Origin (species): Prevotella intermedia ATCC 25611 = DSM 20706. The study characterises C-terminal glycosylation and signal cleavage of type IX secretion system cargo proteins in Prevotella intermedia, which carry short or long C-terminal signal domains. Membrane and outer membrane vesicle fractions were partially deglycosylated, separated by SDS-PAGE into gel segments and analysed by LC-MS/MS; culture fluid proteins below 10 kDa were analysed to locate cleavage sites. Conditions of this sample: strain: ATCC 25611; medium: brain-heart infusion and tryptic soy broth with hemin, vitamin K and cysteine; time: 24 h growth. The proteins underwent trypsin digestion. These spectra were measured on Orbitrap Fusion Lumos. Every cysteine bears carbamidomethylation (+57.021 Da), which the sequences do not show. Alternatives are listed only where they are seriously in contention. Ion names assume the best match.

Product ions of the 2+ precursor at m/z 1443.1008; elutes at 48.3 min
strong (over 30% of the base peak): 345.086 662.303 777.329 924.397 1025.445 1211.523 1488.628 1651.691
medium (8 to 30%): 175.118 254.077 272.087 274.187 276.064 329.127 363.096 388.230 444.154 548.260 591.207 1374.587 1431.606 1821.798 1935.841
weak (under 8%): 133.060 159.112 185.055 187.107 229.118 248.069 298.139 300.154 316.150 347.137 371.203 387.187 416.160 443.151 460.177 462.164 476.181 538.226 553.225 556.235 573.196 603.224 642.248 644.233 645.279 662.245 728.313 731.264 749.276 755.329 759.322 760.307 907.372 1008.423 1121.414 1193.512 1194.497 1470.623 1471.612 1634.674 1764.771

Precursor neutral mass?
Multiplying (m/z − 1.00728) by 2 gives a neutral mass of 2884.187 Da.

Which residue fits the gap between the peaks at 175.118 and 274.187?
They sit 99.069 apart, and that matches valine (V) (residue mass 99.068).

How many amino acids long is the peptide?
It contains 26 residues.

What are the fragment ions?
y1: 175.118
y2: 274.187
y3: 388.230
y4: 548.260
y5: 662.303
y6: 777.329
y7: 924.397
y8: 1025.445
y9: 1211.523
y10: 1374.587
y11: 1431.606
y12: 1488.628
y13: 1651.691
y14: 1764.771
y15: 1821.798
y16: 1935.841
b2: 276.064
b3: 363.096
b4: 462.164
b5: 591.207
b6: 662.245
b7: 749.276
b12: 1121.414
y3-NH3: 371.203
y5-NH3: 645.279
y6-H2O: 759.322
y6-NH3: 760.307
y7-NH3: 907.372
y8-NH3: 1008.423
y9-H2O: 1193.512
y9-NH3: 1194.497
y12-H2O: 1470.623
y12-NH3: 1471.612
y13-NH3: 1634.674
b3-H2O: 345.086
b4-H2O: 444.154
b5-H2O: 573.196
b6-H2O: 644.233
b7-H2O: 731.264
a2: 248.069
int(SV-CO): 159.112
int(SV): 187.107
int(VE): 229.118
int(SVE-H2O): 298.139
int(VEA): 300.154
int(SVE): 316.150
int(CSV-H2O): 329.127
int(CSV): 347.137
int(SVEA): 387.187
int(CSVE): 476.181

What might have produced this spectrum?
DCSVEASGGSNGLYGGYWTFDNCNVR
Confidence: 99%

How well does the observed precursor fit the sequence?
m/z calculated: 1443.0981. Resulting error: +1.9 ppm.

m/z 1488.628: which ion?
At m/z 1488.628: y12, corresponding to the last 12 residues (GGYWTFDNCNVR), charge 1+.

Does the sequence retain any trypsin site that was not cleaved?
No.